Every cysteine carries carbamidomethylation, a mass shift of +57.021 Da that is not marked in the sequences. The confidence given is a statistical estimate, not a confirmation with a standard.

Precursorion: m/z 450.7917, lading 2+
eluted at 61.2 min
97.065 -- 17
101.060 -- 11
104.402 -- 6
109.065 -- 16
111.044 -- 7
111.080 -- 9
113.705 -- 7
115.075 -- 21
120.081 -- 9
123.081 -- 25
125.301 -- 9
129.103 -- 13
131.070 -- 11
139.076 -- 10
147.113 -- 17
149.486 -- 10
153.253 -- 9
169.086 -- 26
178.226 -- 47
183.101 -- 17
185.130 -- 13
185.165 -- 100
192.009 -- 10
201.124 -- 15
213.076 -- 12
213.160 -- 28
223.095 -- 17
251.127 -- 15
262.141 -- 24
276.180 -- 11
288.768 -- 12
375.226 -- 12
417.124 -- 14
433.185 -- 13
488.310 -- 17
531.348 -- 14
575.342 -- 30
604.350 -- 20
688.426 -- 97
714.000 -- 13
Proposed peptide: VILSLLDK, probability 99%
Chemical formula: C42H77N9O12; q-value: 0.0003; Observed mass: 899.569 Da; Order taken from the database: V1-I2
Assigned peaks:
ion	m/z
y1-H2O	129.10
y1	147.11
a2	185.17
internal-LS	201.12
b2	213.16
y2	262.14
y3	375.23
y4	488.31
y5	575.34
y6	688.43

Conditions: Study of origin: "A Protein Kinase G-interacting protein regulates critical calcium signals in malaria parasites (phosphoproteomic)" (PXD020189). The sample was prepared from Plasmodium berghei ANKA. Experimental condition: strain: ANKA. Digest: trypsin. Instrument | Orbitrap Fusion Lumos.